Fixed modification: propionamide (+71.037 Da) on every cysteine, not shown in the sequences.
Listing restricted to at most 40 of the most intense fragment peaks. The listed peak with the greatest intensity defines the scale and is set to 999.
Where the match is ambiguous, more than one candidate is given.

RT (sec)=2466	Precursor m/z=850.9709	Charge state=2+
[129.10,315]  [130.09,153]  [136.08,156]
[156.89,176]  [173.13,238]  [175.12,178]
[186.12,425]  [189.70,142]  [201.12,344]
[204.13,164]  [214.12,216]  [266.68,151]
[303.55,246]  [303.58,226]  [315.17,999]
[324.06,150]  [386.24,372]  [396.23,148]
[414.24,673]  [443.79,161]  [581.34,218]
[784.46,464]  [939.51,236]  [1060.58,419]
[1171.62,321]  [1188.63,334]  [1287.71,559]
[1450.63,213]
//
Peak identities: 204.13 = y2, 784.46 = y8, 1060.58 = y10, 1188.63 = y11, 1287.71 = y12, 201.12 = b2, 315.17 = b3, 414.24 = b4, 129.10 = y1-H2O, 130.09 = y1-NH3, 186.12 = y2-H2O, 173.13 = a2, 386.24 = a4, 214.12 = int VN, 581.34 = int PNKGAI
Possible sequences:
1. TVNVVQFEPNKGAIGK: highly likely, 90%
Mass error: +0.9 ppm | Matched intensity: 70% | Stretches of unproven order: T1-V2, F7-E8, P9-I14, G15-K16

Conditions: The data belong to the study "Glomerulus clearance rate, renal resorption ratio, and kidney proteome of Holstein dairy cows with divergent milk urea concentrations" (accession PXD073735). The sample originates from Bos taurus. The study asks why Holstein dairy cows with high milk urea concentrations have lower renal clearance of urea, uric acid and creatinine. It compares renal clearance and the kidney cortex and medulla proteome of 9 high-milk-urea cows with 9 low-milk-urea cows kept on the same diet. Sample details: strain: German Holstein; material: kidney cortex and medulla; medium: total mixed ration, 15% crude protein. Cleavage enzyme: trypsin. The instrument in this experiment was Q Exactive HF.